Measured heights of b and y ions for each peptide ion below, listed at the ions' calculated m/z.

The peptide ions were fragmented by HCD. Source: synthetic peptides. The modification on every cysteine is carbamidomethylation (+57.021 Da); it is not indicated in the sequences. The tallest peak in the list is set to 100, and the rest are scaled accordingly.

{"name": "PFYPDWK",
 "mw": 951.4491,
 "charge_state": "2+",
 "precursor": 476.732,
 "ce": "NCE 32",
 "peaks": {"855.40": [23, "y6"], "806.35": [1, "b6"], "708.34": [41, "y5"], "620.27": [8, "b5"], "545.27": [78, "y4"], "505.24": [1, "b4"], "448.22": [11, "y3"], "408.19": [22, "b3"], "354.67": [1, "y5^2"], "333.19": [100, "y2"], "273.14": [1, "y4^2"], "245.13": [77, "b2"], "147.11": [15, "y1"]}}

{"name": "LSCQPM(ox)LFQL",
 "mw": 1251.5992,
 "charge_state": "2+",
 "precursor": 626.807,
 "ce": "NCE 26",
 "peaks": {"1121.51": [23, "b9"], "993.45": [56, "b8"], "846.38": [100, "b7"], "764.40": [73, "y6"], "733.30": [52, "b6"], "489.21": [50, "b4"], "407.23": [15, "y3"], "361.15": [10, "b3"], "260.16": [53, "y2"], "201.12": [9, "b2"], "132.10": [19, "y1"]}}

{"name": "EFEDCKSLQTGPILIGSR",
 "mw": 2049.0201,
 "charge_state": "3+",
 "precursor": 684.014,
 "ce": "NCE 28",
 "peaks": {"1295.56": [3, "b11"], "1241.72": [6, "y12"], "1154.69": [3, "y11"], "1137.49": [4, "b9"], "1041.61": [12, "y10"], "1009.43": [6, "b8"], "961.00": [2, "y17^2"], "913.55": [68, "y9"], "896.35": [2, "b7"], "887.46": [40, "y16^2"], "822.94": [21, "y15^2"], "812.50": [64, "y8"], "809.31": [1, "b6"], "765.43": [15, "y14^2"], "755.48": [100, "y7"], "753.35": [2, "b13^2"], "696.81": [2, "b12^2"], "685.41": [8, "y13^2"], "681.22": [2, "b5"], "658.42": [20, "y6"], "569.25": [2, "b9^2"], "545.34": [76, "y5"], "521.31": [1, "y10^2"], "521.19": [2, "b4"], "457.28": [7, "y9^2"], "432.26": [56, "y4"], "406.75": [7, "y8^2"], "406.16": [2, "b3"], "378.24": [48, "y7^2"], "319.17": [37, "y3"], "277.12": [14, "b2"], "262.15": [3, "y2"], "175.12": [3, "y1"]}}

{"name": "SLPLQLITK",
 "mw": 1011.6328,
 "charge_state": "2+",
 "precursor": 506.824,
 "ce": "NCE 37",
 "peaks": {"812.52": [67, "y7"], "715.47": [69, "y6"], "602.39": [60, "y5"], "474.33": [37, "y4"], "406.77": [100, "y7^2"], "361.24": [29, "y3"], "248.16": [73, "y2"], "201.12": [36, "b2"], "147.11": [36, "y1"]}}

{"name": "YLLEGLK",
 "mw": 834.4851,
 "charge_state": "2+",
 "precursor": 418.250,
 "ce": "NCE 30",
 "peaks": {"672.43": [39, "y6"], "559.34": [100, "y5"], "446.26": [15, "y4"], "317.22": [15, "y3"], "277.15": [20, "b2"], "260.20": [3, "y2"], "147.11": [8, "y1"]}}